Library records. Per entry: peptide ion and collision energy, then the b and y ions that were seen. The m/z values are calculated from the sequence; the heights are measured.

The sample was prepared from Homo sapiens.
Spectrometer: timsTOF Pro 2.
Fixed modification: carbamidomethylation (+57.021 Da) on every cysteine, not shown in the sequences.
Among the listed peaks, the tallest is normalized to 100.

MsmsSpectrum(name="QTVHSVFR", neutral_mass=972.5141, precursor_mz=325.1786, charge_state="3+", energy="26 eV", masses=np.array([233.624, 277.140, 322.187, 323.177, 329.182, 421.256, 508.288, 645.347, 744.415]), heights=np.array([25, 20, 26, 29, 15, 27, 100, 15, 32]), assignment=["b4²⁺", "b5²⁺", "y2", "y5²⁺", "b3", "y3", "y4", "y5", "y6"])

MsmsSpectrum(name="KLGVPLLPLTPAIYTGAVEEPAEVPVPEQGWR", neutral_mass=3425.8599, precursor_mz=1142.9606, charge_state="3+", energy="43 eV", masses=np.array([398.276, 418.220, 534.285, 546.278, 600.889, 608.413, 675.321, 682.852, 721.497, 772.374, 811.894, 817.998, 853.516, 871.442, 903.050, 925.458, 931.634, 967.572, 968.495, 1032.093, 1032.682, 1067.563, 1080.619, 1180.659, 1196.606, 1198.100, 1230.193, 1267.643, 1313.855, 1328.254, 1353.692, 1364.696, 1493.738, 1577.967, 1622.781]), heights=np.array([36, 36, 44, 49, 37, 21, 54, 82, 65, 100, 56, 40, 25, 18, 44, 5, 31, 37, 64, 30, 12, 30, 28, 41, 22, 52, 37, 19, 12, 29, 27, 39, 12, 10, 6]), assignment=["b4", "y3", "y9²⁺", "y4", "b12²⁺", "b6", "y5", "y12²⁺", "b7", "y6", "y14²⁺", "b16²⁺", "b17²⁺", "y7", "b18²⁺", "y17²⁺", "b9", "b19²⁺", "y8", "b20²⁺", "b10", "y9", "b21²⁺", "b23²⁺", "y10", "y22²⁺", "b24²⁺", "y11", "b13", "b26²⁺", "y25²⁺", "y12", "y13", "b15", "y14"])

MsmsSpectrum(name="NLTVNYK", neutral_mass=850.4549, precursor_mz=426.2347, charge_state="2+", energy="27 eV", masses=np.array([228.134, 310.176, 424.219, 523.287, 542.293, 624.335, 737.419]), heights=np.array([31, 81, 57, 44, 4, 100, 25]), assignment=["b2", "y2", "y3", "y4", "b5", "y5", "y6"])

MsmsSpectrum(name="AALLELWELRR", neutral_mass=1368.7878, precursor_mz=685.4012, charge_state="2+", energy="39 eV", masses=np.array([256.166, 444.304, 498.292, 573.347, 759.426, 797.456, 872.510, 926.498, 1001.553, 1114.637, 1195.683, 1227.721]), heights=np.array([98, 66, 76, 73, 48, 58, 46, 70, 100, 51, 34, 32]), assignment=["b3", "y3", "b5", "y4", "y5", "b7", "y6", "b8", "y7", "y8", "b10", "y9"])

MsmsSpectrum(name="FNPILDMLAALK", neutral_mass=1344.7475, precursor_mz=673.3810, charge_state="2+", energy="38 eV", masses=np.array([359.171, 646.396, 761.423, 874.507, 1084.643]), heights=np.array([100, 10, 64, 61, 75]), assignment=["b3", "y6", "y7", "y8", "y10"])

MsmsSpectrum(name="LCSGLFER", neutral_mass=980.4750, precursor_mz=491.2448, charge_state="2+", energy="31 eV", masses=np.array([274.122, 418.175, 451.230, 564.314, 621.336, 678.328, 708.367, 868.398]), heights=np.array([39, 14, 34, 39, 43, 13, 100, 93]), assignment=["b2", "b4", "y3", "y4", "y5", "b6", "y6", "y7"])

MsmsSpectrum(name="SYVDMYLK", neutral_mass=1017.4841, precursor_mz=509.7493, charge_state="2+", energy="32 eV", masses=np.array([260.197, 423.260, 554.301, 669.328, 768.396, 931.459]), heights=np.array([8, 10, 10, 100, 46, 9]), assignment=["y2", "y3", "y4", "y5", "y6", "y7"])

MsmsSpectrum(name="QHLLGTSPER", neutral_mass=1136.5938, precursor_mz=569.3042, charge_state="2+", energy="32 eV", masses=np.array([266.125, 379.209, 401.214, 488.246, 492.293, 589.294, 646.315, 759.400, 872.484]), heights=np.array([100, 78, 75, 63, 47, 67, 61, 35, 49]), assignment=["b2", "b3", "y3", "y4", "b4", "y5", "y6", "y7", "y8"])

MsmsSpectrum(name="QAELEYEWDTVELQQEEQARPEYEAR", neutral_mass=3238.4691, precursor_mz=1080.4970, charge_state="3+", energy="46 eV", masses=np.array([329.146, 571.272, 624.802, 734.336, 764.357, 938.445, 1096.017, 1189.056, 1253.578, 1335.109, 1399.631]), heights=np.array([75, 40, 61, 64, 16, 81, 56, 100, 61, 7, 81]), assignment=["b3", "b5", "y10²⁺", "b6", "y6", "y15²⁺", "y18²⁺", "y19²⁺", "y20²⁺", "y21²⁺", "y22²⁺"])